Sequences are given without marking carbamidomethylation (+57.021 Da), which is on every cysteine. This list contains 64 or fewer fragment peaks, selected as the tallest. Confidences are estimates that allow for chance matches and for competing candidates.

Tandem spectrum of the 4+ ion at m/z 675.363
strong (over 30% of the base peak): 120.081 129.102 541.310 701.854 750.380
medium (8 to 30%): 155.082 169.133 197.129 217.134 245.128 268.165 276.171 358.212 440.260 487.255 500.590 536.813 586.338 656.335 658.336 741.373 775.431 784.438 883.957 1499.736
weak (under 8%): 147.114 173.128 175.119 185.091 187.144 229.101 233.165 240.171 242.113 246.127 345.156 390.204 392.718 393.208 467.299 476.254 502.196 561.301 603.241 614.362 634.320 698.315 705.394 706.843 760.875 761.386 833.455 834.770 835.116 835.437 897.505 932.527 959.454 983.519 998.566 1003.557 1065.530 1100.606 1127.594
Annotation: 120.08 -> imm. F | 155.08 -> PG internal | 169.13 -> a2 | 175.12 -> y1 | 185.09 -> PS internal | 197.13 -> b2 | 217.13 -> PF-CO internal | 242.11 -> PSG internal | 245.13 -> PF internal | 268.17 -> PGI internal | 276.17 -> FK internal | 358.21 -> PFL internal | 390.20 -> FLE internal | 392.72 -> y7^2 | 440.26 -> y4 | 487.26 -> PFLE internal | 500.59 -> y14^3 | 502.20 -> PSGME internal | 541.31 -> y5 | 603.24 -> PSGMET internal | 634.32 -> PFLEF internal | 656.34 -> y6 | 658.34 -> y12^2 | 701.85 -> y13^2 | 741.37 -> y14-H2O^2 | 750.38 -> y14^2 | 784.44 -> y7 | 834.77 -> y23^3 | 835.44 -> y16^2 | 883.96 -> y17^2 | 897.51 -> y8 | 932.53 -> b8 | 983.52 -> y19^2 | 998.57 -> y9 | 1127.59 -> y10 | 1499.74 -> y14
What it could be:
1) VPFLEFKAPGIPSGMETLKDTPAPR	0.99
Modified residues: none
Elemental formula: C124H196N30O35S
Calculated mass: 2697.4200 Da
Bonds covered: 15 of 24
Protein: Sulfotransferase 1A1 (SULT1A1, P50225)
Residues: 79-103
Organism: Homo sapiens
Precursor neutral mass: 2697.423 Da
Order not fixed by the main ion series: V1-P2, F3-F6, K7-A8, G10-I11, G14-M15, P22-P24

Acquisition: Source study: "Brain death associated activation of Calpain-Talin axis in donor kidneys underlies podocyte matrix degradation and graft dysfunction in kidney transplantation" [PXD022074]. The sample is from Homo sapiens. The sample: run type: fraction series; material: kidney cortex biopsy, pooled; fraction: gel slice 17. Protein digestion was performed with trypsin. What were the spectra measured on? Q Exactive HF.